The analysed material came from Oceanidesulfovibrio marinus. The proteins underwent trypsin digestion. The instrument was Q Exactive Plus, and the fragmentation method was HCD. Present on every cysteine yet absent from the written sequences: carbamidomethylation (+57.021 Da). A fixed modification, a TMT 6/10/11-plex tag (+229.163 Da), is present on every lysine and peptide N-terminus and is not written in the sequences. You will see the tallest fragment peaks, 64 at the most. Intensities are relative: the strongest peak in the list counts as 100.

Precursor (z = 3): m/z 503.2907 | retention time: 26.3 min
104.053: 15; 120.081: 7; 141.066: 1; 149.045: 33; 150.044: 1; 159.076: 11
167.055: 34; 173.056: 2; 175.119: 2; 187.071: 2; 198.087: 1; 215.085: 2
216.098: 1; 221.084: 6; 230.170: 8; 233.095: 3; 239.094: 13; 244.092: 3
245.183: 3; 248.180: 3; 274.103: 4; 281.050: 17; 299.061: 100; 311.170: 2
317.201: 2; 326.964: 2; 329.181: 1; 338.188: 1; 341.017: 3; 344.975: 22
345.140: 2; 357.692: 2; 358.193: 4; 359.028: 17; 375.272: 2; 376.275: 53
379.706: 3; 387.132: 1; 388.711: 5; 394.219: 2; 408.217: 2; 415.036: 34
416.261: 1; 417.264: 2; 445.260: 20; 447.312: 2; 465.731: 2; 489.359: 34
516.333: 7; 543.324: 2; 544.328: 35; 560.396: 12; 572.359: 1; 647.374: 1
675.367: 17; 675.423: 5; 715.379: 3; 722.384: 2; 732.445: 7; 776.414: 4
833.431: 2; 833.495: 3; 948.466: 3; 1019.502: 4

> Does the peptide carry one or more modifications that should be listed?
Reportable modification: yes; deamidation on N7.

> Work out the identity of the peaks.
376.275: y1 | 544.328: b3 | 489.359: y2 | 445.260: b2 | 675.367: b4 | 104.053: M immonium | 560.396: y3 | 230.170: intact tag | 516.333: a3 | 732.445: y5 | 675.423: y4 | 776.414: b5 | 274.103: int(TGN[+0.9840]) | 1019.502: b8 | 244.092: int(GN[+0.9840]A) | 948.466: b7 | 833.495: y6 | 245.183: y2^2 | 317.201: b1 | 345.140: int(TGN[+0.9840]A) | 417.264: a2 | 833.431: b6 | 647.374: a4

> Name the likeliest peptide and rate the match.
* SQVMTGN[+0.9840]AIK	almost certain, 99%

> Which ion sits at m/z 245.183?
The identity of the m/z 245.183 peak is y2^2: the last 2 residues (IK), charge 2+.

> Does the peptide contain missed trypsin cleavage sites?
The peptide contains none.